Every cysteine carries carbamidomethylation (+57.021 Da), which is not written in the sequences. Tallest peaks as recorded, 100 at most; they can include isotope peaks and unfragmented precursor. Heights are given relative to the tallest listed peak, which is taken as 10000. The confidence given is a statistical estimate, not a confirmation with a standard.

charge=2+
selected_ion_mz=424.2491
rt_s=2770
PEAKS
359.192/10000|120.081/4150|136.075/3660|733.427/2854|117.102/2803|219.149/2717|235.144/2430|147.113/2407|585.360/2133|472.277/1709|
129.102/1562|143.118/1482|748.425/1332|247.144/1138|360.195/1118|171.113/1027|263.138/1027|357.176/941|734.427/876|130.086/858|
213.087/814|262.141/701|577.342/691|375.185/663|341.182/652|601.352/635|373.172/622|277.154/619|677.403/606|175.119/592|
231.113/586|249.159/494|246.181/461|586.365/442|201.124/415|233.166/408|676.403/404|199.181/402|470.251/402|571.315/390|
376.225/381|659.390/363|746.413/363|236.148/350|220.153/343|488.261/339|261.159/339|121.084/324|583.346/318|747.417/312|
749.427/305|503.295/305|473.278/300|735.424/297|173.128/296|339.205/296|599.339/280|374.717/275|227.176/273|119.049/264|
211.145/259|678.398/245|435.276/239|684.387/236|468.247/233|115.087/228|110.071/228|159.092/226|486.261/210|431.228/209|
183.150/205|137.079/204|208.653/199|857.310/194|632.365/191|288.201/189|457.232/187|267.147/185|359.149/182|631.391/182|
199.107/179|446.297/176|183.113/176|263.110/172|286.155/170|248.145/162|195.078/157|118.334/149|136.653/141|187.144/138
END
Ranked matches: {"VYLLPDK": "99%"}
PTMs: none
Formula: C41H66N8O11
Calculated mass: 846.4851 Da
Matched intensity: 50%
Backbone bonds with an ion: 6 of 6
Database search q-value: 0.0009
Identified fragments: y1-H2O (129.102), y1-NH3 (130.086), imm Y (136.075), imm Y 13C (137.079), y1 (147.113), int. LP-CO (183.150), int. LL-CO (199.181), int. LP (211.145), int. PD (213.087), int. LL (227.176), a2 (235.144), a2 13C (236.148), int. YL-CO (249.159), y2 (262.141), b2 (263.138), int. YL (277.154), y3-H2O (341.182), y3 (359.192), y3 13C (360.195), y6++ (374.717), b3 (376.225), y4 (472.277), y4 13C (473.278), y5 (585.360), y5 13C (586.365), y6 (748.425), y6 13C (749.427)

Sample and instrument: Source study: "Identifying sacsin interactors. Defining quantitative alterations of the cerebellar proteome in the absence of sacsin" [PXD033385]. The study covers Homo sapiens and Mus musculus. Sample details: strain: C57BL/6; material: cerebellum; genotype: Sacs knockout; extract: whole tissue lysate (8 M urea); method: Orbitrap Exploris 480. The proteins underwent trypsin digestion. MS2 fragmentation method: HCD.